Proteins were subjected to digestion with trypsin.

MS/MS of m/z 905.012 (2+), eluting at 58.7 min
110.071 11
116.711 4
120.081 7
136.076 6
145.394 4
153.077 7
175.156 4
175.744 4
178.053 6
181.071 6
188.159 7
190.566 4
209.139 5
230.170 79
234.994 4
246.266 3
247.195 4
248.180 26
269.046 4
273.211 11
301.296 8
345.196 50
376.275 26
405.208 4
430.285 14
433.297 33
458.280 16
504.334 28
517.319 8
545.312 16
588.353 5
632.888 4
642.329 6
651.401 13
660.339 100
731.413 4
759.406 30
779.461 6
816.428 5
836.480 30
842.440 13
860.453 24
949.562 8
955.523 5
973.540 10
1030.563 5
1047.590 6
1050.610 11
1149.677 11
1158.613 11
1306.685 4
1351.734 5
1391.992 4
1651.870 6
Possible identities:
1. [TMT6plex]-DLSDVTLGQFAGK[TMT6plex] - 0.99
Formula: C75[13C]8H135N17[15N]2O25
Bond coverage: 12 of 12
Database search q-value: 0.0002
Stretches of unproven order: none
Assignments:
110.071 11 ?
116.711 4 ?
120.081 7 immonium F
136.076 6 ?
145.394 4 ?
153.077 7 ?
175.156 4 ?
175.744 4 ?
178.053 6 ?
181.071 6 ?
188.159 7 ?
190.566 4 ?
209.139 5 ?
230.170 79 whole tag
234.994 4 ?
246.266 3 ?
247.195 4 ?
248.180 26 ?
269.046 4 ?
273.211 11 ?
301.296 8 ?
345.196 50 b1
376.275 26 y1
405.208 4 ?
430.285 14 a2
433.297 33 y2
458.280 16 b2
504.334 28 y3
517.319 8 a3
545.312 16 b3
588.353 5 ?
632.888 4 ?
642.329 6 b4-H2O
651.401 13 y4
660.339 100 b4
731.413 4 a5
759.406 30 b5
779.461 6 y5
816.428 5 ?
836.480 30 y6
842.440 13 b6-H2O
860.453 24 b6
949.562 8 y7
955.523 5 b7-H2O
973.540 10 b7
1030.563 5 b8
1047.590 6 ?
1050.610 11 y8
1149.677 11 y9
1158.613 11 b9
1306.685 4 ?
1351.734 5 y11
1391.992 4 ?
1651.870 6 ?